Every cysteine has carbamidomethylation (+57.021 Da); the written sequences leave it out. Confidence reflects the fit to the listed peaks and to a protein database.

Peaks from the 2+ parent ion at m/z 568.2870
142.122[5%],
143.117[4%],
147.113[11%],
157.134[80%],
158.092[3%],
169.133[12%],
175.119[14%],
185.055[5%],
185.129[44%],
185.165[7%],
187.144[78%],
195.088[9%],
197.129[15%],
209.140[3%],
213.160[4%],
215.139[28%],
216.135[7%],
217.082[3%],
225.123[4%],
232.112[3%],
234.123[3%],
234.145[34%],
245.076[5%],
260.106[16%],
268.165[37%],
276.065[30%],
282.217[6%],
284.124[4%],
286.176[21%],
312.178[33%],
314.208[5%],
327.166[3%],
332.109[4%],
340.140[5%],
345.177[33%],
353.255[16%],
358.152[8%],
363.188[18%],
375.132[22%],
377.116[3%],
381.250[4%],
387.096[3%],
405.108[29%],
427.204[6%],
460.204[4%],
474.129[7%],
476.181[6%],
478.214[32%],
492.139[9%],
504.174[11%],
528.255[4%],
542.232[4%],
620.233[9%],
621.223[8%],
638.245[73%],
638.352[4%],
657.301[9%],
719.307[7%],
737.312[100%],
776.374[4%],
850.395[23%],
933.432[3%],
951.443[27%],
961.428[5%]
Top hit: ALTIVCDESK (prob. 0.99)
Modified residues: only the fixed ones
Formula: C47H82N12O18S
Mass error: +0.3 ppm
Cleavages seen: 8 of 9
From protein: Eukaryotic translation initiation factor 3 subunit I (TIF34, A0A175VYL3)
Species: Madurella mycetomatis
Precursor neutral mass: 1134.559 Da
Order not fixed by the main ion series: A1-L2
Assigned peaks:
142.122[5%] ?,
143.117[4%] ?,
147.113[11%] y1,
157.134[80%] a2,
158.092[3%] ?,
169.133[12%] ?,
175.119[14%] ?,
185.055[5%] ?,
185.129[44%] b2,
185.165[7%] int IV-CO,
187.144[78%] int LT-CO,
195.088[9%] ?,
197.129[15%] int LT-H2O,
209.140[3%] ?,
213.160[4%] int IV,
215.139[28%] int LT,
216.135[7%] y2-H2O,
217.082[3%] int ES,
225.123[4%] ?,
232.112[3%] int VC-CO,
234.123[3%] ?,
234.145[34%] y2,
245.076[5%] int DE,
260.106[16%] int VC,
268.165[37%] b3-H2O,
276.065[30%] int CD,
282.217[6%] ?,
284.124[4%] ?,
286.176[21%] b3,
312.178[33%] ?,
314.208[5%] int TIV,
327.166[3%] ?,
332.109[4%] int DES,
340.140[5%] ?,
345.177[33%] y3-H2O,
353.255[16%] ?,
358.152[8%] ?,
363.188[18%] y3,
375.132[22%] int VCD,
377.116[3%] ?,
381.250[4%] b4-H2O,
387.096[3%] int CDE-H2O,
405.108[29%] int CDE,
427.204[6%] ?,
460.204[4%] y4-H2O,
474.129[7%] ?,
476.181[6%] ?,
478.214[32%] y4,
492.139[9%] int CDES,
504.174[11%] int VCDE,
528.255[4%] ?,
542.232[4%] ?,
620.233[9%] y5-H2O,
621.223[8%] y5-NH3,
638.245[73%] y5,
638.352[4%] ?,
657.301[9%] ?,
719.307[7%] y6-H2O,
737.312[100%] y6,
776.374[4%] ?,
850.395[23%] y7,
933.432[3%] y8-H2O,
951.443[27%] y8,
961.428[5%] ?

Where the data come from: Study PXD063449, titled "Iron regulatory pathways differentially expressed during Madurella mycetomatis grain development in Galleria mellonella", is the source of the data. Source species: Madurella mycetomatis. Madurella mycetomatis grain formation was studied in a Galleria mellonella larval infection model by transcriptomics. Sample conditions: strain: MM55; material: mycelia; treatment: iron limitation; time: 7 days; medium: iron-deplete yeast nitrogen base with glucose and glutamine, pH 6.5; extract: SDS lysate, FASP tryptic digest. The digest was prepared with trypsin. Which instrument and fragmentation? Q Exactive and HCD.